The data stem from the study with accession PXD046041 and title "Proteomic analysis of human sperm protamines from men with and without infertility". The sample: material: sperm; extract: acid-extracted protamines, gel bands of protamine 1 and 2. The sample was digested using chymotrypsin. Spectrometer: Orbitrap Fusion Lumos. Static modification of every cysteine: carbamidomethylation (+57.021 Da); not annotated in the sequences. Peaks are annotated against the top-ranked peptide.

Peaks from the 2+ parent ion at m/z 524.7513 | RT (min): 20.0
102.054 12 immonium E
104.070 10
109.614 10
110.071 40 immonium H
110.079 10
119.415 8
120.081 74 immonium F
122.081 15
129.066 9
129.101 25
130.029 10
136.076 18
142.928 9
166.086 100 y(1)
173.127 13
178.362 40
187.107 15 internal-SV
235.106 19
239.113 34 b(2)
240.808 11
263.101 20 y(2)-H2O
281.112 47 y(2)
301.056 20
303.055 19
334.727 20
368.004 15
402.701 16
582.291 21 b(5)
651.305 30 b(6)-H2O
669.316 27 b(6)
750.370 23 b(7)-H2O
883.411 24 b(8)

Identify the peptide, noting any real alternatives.
HTTIESVDF
Est. probability: 0.99

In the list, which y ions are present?
y1 and y2.

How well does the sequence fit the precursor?
With a calculated m/z of 524.7509, the error comes to +0.7 ppm.